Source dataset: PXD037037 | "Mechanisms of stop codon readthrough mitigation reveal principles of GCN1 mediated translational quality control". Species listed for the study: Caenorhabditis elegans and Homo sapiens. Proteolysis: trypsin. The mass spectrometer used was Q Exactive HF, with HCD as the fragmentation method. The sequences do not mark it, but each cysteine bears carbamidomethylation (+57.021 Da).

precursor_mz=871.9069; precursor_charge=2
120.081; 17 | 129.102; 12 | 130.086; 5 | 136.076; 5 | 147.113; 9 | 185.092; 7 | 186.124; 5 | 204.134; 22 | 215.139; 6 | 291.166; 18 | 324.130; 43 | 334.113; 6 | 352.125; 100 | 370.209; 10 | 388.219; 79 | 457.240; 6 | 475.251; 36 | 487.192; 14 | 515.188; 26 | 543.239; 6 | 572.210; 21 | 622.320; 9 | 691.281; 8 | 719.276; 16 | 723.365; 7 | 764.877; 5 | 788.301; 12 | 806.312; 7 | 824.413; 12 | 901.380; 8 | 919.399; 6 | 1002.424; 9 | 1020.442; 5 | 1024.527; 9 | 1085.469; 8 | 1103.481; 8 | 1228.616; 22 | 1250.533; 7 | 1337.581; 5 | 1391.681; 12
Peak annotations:
120.081 → Imm-F
129.102 → y1-H2O
130.086 → y1-NH3
136.076 → Imm-Y
147.113 → y1
185.092 → SP internal
186.124 → y2-H2O
204.134 → y2
215.139 → LT internal
291.166 → y3
324.130 → a3
334.113 → b3-H2O
352.125 → b3
370.209 → y4-H2O
388.219 → y4
457.240 → y5-H2O
475.251 → y5
487.192 → a4
515.188 → b4
572.210 → b5
622.320 → y6
691.281 → a6
719.276 → b6
723.365 → y7
764.877 → y14++
788.301 → b7-H2O
806.312 → b7
824.413 → y8
901.380 → b8-H2O
919.399 → b8
1002.424 → b9-H2O
1020.442 → b9
1024.527 → y10
1103.481 → b10-H2O
1228.616 → y12
1337.581 → b12-H2O
1391.681 → y13
Candidates: {"[Acetyl]-GDHYGFSLTTFSPSGK": "99%"}
Mods: acetylation on the N-terminus
Molecular formula: C79H111N19O26
Calculated mass: 1741.7948 Da
Precursor mass error: +2.6 ppm
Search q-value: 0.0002